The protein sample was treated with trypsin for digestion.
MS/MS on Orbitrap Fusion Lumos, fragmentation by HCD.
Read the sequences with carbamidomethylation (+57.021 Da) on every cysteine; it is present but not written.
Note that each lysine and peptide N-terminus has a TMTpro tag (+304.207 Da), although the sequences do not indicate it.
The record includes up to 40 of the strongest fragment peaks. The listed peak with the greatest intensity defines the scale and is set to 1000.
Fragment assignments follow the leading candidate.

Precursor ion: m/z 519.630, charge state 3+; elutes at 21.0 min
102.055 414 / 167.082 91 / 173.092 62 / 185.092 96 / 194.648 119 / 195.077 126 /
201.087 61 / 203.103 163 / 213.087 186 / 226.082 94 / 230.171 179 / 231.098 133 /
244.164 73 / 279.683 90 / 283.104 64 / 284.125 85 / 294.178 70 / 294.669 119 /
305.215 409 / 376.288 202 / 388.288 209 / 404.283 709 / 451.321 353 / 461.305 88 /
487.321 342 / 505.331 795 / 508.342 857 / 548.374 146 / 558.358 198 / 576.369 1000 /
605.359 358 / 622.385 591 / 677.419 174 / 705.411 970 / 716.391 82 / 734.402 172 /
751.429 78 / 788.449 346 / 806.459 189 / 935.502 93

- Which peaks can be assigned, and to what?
  y1 (451.32), y2 (508.34), y3 (622.39), y4 (751.43), b1 (404.28), b2 (505.33), b3 (576.37), b4 (705.41), b5 (806.46), b6 (935.50), y3-NH3 (605.36), y4-NH3 (734.40), b2-H2O (487.32), b3-H2O (558.36), b5-H2O (788.45), a1 (376.29), a3 (548.37), a4 (677.42), int TA (173.09), int AE (201.09), int ET-CO (203.10), int ET-H2O (213.09), int ET (231.10), imm. E (102.06), cleaved tag (305.22)

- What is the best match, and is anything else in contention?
  VTAETENGK
ID confidence: 99%

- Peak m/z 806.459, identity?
  The ion observed at m/z 806.459 is b5. It represents the first 5 residues (VTAET), charge 1+.